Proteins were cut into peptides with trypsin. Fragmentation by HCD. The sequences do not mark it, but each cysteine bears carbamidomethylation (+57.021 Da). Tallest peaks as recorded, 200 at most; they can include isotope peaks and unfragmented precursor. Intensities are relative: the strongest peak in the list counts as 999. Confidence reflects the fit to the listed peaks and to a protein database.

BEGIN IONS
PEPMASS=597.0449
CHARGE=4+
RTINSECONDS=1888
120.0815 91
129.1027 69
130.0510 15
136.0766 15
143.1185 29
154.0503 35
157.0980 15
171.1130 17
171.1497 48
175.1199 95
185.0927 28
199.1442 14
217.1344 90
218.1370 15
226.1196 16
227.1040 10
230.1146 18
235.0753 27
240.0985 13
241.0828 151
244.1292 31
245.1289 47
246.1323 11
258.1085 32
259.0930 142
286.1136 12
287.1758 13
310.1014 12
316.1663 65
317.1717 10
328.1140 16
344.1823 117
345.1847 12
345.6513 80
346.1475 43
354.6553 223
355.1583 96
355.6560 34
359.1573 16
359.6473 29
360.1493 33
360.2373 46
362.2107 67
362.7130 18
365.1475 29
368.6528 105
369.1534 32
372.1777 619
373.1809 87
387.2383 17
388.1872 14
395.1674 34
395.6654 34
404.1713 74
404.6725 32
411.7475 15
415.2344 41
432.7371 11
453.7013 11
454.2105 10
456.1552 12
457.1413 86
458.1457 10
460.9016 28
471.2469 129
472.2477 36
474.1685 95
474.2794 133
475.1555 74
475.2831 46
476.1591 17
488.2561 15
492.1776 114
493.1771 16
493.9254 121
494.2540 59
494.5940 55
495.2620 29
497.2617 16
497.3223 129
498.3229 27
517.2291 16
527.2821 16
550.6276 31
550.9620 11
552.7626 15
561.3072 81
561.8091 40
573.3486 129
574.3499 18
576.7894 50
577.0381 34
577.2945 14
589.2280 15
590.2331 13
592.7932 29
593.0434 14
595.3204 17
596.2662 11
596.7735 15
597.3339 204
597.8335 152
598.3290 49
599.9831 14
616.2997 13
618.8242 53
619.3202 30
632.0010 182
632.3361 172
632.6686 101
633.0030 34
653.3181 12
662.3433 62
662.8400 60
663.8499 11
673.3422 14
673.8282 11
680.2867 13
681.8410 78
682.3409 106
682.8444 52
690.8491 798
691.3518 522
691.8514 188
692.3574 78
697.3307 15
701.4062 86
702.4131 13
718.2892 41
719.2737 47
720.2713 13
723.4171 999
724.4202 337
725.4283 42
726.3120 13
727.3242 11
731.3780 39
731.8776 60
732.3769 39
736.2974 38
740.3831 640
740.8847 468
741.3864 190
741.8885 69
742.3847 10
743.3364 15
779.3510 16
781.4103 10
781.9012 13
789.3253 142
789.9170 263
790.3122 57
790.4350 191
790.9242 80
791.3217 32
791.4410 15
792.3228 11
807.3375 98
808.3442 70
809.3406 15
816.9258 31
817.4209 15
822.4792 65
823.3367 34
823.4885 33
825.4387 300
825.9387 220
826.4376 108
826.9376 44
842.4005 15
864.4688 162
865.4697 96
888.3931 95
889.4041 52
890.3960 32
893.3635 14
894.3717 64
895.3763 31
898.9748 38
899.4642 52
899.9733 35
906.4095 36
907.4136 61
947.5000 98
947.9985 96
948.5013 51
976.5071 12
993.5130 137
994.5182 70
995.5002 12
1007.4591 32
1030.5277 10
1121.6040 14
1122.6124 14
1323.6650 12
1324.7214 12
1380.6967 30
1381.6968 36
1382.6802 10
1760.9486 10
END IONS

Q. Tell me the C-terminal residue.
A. Arginine, i.e. R.

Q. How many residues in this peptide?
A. 21 residues.

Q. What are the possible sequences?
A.
1. QESM[+15.9949]PFAVVGSDKEYQVNGKR, confident, 99%

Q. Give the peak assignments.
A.
ion	m/z
y12++	690.8491
y13++	740.3831
y12++ 13C	691.3518
y13++ 13C	740.8847
y15++	825.4387
y14++	789.9170
y15++ 13C	825.9387
y13++ 13C2	741.3864
y12++ 13C2	691.8514
y17+++	632.0010
y17+++ 13C	632.3361
y7	864.4688
b2-NH3	241.0828
b7-H2O	789.3253
y8	993.5130
y4	474.2794
y5	573.3486
y13+++	493.9254
b4	492.1776
y15++ 13C2	826.4376
y12-NH3++	682.3409
y17+++ 13C2	632.6686
y17++	947.5000
b7	807.3375
y7 13C	865.4697
y17++ 13C	947.9985
b4-H2O	474.1685
y1	175.1199
b8-H2O	888.3931
imm. F	120.0815
int(PF-CO)	217.1344
y6	701.4062
y9++	561.3072
y12-H2O++	681.8410
y12++ 13C3	692.3574
b4-NH3	475.1555
y8 13C	994.5182
b7 13C	808.3442
y13++ 13C3	741.8885
int(VG-CO)	129.1027
int(PFA)	316.1663
y11++	662.3433
y11++ 13C	662.8400
y13-NH3++	731.8776
b7-NH3	790.3122
y10++	618.8242
y12-NH3++ 13C	682.8444
b8-H2O 13C	889.4041
y17++ 13C2	948.5013
int(VV-CO)	171.1497
b6-NH3	719.2737
int(PF)	245.1289
y3	360.2373
y4 13C	475.2831
y15++ 13C3	826.9376
b6-H2O	718.2892
int(PFAV)	415.2344
y9++ 13C	561.8091
y13-NH3++ 13C	732.3769
y13-H2O++	731.3780
b6	736.2974
y16++	898.9748
y12 13C	1381.6968
b8	906.4095
y17+++ 13C3	633.0030
b7-NH3 13C	791.3217
b2	258.1085
int(DK)	244.1292
y15+++	550.6276
y15-NH3++	816.9258
y12	1380.6967
y10++ 13C	619.3202
int(AV-CO)	143.1185
precursor-NH3++++	592.7932
y12+++	460.9016
int(SM[+15.9949])	235.0753
y5 13C	574.3499
a2	230.1146
int(AV)	171.1130
b4-NH3 13C	476.1591
y8++	497.2617
b3-NH3	328.1140
int(VGSD)	359.1573
b4 13C	493.1771
b5	589.2280
b7 13C2	809.3406
y15-NH3++ 13C	817.4209
int(PF-CO) 13C	218.1370
int(VG)	157.0980
y8-H2O++	488.2561
imm. Y	136.0766
b7-CH4SO	743.3364
y9	1121.6040
precursor-NH3++++ 13C	593.0434
y9 13C	1122.6124
int(VV)	199.1442
int(GSDK)	388.1872
b2-H2O	240.0985
y5++	287.1758
b6-NH3 13C	720.2713
y6 13C	702.4131
y11	1323.6650
y15+++ 13C	550.9620
y7++	432.7371
b7-NH3 13C2	792.3228
int(PF) 13C	246.1323
y14-NH3++	781.4103
int(PFA) 13C	317.1717

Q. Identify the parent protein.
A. Neuronal-specific septin-3 (SEPTIN3, Q9UH03), residues 256 to 276.

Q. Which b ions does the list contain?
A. b2, b4, b5, b6, b7 and b8.